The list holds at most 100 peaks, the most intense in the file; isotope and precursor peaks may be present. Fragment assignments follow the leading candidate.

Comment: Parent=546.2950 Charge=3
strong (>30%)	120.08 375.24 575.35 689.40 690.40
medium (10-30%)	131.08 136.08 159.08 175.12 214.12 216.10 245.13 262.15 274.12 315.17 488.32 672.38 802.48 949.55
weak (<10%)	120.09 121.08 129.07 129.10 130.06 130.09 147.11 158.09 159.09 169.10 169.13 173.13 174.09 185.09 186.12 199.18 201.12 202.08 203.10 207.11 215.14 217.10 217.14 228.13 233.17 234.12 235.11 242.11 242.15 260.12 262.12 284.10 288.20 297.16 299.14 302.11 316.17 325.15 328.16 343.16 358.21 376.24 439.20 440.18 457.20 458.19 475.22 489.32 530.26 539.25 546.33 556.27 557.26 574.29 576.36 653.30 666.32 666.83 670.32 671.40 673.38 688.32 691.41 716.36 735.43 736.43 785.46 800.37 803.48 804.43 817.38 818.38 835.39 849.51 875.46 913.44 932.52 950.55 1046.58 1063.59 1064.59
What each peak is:
- 175.12: y1
- 262.15: y2
- 375.24: y3
- 488.32: y4
- 575.35: y5
- 689.40: y6
- 802.48: y7
- 949.55: y8
- 1063.59: y9
- 159.08: b2
- 260.12: b3
- 475.22: b5
- 574.29: b6
- 688.32: b7
- 835.39: b8
- 158.09: y1-NH3
- 245.13: y2-NH3
- 358.21: y3-NH3
- 672.38: y6-NH3
- 785.46: y7-NH3
- 932.52: y8-NH3
- 242.11: b3-H2O
- 343.16: b4-H2O
- 457.20: b5-H2O
- 458.19: b5-NH3
- 556.27: b6-H2O
- 557.26: b6-NH3
- 670.32: b7-H2O
- 817.38: b8-H2O
- 131.08: a2
- 173.13: internal SI-CO
- 174.09: internal NS-CO
- 185.09: internal TT-H2O
- 186.12: internal NV-CO
- 201.12: internal SI
- 202.08: internal NS
- 203.10: internal TT
- 214.12: internal NV
- 216.10: internal TN
- 228.13: internal LN
- 234.12: internal NF-CO
- 262.12: internal NF
- 297.16: internal TNV-H2O
- 315.17: internal TNV
- 328.16: internal NVN
- 120.08: immonium F
- 121.08: immonium F isotope
- 217.10: internal TN isotope
- 376.24: y3 isotope
- 489.32: y4 isotope
- 576.36: y5 isotope
- 673.38: y6-NH3 isotope
- 690.40: y6 isotope
- 803.48: y7 isotope
- 950.55: y8 isotope
- 1064.59: y9 isotope
Proposed sequence: SATTNVNFLNSIISR
Probability correct: 99%
Precursor mass error: +3.1 ppm; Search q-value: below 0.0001; Neutral mass: 1635.863 Da

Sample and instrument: Apparently 1 µg total protein injected on a Q Exactive with a 12 cm column at room temperature; acetic acid may have been used in extraction. The proteins had been digested by trypsin. The spectra were recorded with HCD fragmentation.